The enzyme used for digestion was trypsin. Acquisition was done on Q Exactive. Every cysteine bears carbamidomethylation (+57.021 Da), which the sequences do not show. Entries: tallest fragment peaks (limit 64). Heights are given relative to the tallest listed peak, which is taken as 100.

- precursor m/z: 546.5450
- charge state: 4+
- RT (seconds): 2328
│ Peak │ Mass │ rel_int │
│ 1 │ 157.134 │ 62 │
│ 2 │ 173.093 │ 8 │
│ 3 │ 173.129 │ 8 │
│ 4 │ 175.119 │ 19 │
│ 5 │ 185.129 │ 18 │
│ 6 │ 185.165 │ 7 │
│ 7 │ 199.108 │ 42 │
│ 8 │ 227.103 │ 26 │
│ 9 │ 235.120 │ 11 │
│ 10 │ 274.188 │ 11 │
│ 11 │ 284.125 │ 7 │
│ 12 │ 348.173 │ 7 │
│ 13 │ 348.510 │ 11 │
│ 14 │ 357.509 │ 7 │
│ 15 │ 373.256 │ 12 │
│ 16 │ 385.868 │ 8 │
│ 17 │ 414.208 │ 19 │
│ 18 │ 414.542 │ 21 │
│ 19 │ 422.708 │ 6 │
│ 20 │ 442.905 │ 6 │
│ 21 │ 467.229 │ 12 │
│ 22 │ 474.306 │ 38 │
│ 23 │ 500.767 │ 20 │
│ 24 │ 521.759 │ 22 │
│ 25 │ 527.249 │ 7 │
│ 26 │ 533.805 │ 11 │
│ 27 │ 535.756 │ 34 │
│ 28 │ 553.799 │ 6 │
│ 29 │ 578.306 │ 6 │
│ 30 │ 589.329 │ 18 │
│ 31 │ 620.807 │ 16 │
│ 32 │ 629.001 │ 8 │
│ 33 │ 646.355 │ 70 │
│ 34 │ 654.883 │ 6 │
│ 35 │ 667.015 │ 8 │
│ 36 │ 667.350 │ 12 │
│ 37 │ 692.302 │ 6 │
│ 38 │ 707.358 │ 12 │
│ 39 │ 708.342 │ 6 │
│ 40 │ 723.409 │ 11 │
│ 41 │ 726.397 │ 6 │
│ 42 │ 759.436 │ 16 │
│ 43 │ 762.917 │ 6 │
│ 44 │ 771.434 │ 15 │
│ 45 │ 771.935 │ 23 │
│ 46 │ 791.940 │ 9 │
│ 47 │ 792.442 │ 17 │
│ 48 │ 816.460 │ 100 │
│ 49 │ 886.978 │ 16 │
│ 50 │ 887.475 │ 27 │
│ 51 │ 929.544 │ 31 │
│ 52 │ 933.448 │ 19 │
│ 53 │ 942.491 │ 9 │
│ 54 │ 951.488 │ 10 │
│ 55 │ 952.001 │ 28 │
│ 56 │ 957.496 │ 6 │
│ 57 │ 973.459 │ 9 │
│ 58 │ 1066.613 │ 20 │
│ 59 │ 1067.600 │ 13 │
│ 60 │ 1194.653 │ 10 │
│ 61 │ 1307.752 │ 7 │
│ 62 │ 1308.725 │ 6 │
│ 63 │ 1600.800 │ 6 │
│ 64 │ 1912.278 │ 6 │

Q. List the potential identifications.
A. ALPEGSSPHLQHLGLGDTVVR
Assignment confidence: 0.99
Close rivals: -

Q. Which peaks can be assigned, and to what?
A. 816.46 = y8; 646.36 = y6; 157.13 = a2; 199.11 = int PE-CO; 474.31 = y4; 929.54 = y9; 887.48 = y17++ isotope; 227.10 = int PE; 771.94 = y14++ isotope; 1066.61 = y10; 175.12 = y1; 185.13 = b2; 589.33 = y5; 759.44 = y7; 886.98 = y17++; 771.43 = y14++; 373.26 = y3; 667.35 = y19+++ isotope; 274.19 = y2; 533.81 = y10++; 235.12 = int PH; 1194.65 = y11; 951.49 = y18++; 942.49 = y18-H2O++; 667.02 = y19+++; 284.13 = int PEG; 1307.75 = y12; 762.92 = y14-NH3++

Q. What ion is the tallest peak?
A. The peak at m/z 816.460 is y8: the last 8 residues (GLGDTVVR), charge 1+.

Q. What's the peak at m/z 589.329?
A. m/z 589.329 is labelled y5, which refers to the last 5 residues (DTVVR), charge 1+.

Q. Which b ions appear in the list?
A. b2.